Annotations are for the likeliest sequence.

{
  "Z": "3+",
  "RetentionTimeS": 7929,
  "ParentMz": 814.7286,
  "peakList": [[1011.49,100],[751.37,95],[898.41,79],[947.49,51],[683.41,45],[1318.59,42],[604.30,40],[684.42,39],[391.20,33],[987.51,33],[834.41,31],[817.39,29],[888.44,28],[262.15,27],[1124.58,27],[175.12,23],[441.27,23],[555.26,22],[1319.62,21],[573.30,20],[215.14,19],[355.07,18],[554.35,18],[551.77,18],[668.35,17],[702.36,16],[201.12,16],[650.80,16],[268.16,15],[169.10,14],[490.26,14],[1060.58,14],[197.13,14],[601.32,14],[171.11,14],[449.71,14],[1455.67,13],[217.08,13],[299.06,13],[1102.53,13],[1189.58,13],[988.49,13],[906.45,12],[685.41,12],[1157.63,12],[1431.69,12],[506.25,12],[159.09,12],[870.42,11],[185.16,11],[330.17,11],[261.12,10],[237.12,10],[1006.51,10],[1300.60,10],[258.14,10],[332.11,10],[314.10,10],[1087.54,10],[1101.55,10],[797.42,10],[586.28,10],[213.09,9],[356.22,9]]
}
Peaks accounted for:
171.11: int. AV
175.12: y1
197.13: int. LT-H2O
213.09: b2-H2O
215.14: int. LT
217.08: int. TD
237.12: y4-NH3²⁺
258.14: int. EK
262.15: y2
314.10: int. DSE-H2O
330.17: int. LTD
332.11: int. DSE
356.22: int. EIL
391.20: y3
449.71: y7²⁺
490.26: y4
506.25: y8²⁺
551.77: b10²⁺
586.28: b11-H2O²⁺
601.32: b5
604.30: y5
650.80: b12-H2O²⁺
702.36: b6
751.37: y6
817.39: b7
834.41: y7-CH4SO
870.42: b8-H2O
888.44: b8
898.41: y7
947.49: y8-CH4SO
987.51: b9
1011.49: y8
1060.58: y9-CH4SO
1102.53: b10
1124.58: y9
1189.58: b11
1300.60: b12-H2O
1318.59: b12
1431.69: b13
1455.67: y12
Possible identities:
* TEKELTDAVDSEILM(+15.99)FNVESR (0.99)
Modifications: oxidation on M15 | Monoisotopic mass: 2441.1632 Da | Error: +0.3 ppm | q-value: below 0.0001 | Protein: Diaminopimelate decarboxylase (lysA, O67262) | Protein positions: 112-132 | Measured neutral mass: 2441.164 Da | Residues the ladder does not order: T1-L5

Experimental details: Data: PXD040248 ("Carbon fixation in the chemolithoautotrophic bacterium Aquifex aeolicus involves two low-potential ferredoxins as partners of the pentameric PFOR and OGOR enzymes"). This sample is of Aquifex aeolicus origin. Sample conditions: strain: VF5; material: cells; medium: SME mineral medium with H2/CO2 and thiosulfate; time: late exponential phase; extract: soluble fraction. Cleaved with trypsin. Instrument and fragmentation method: Q Exactive, HCD.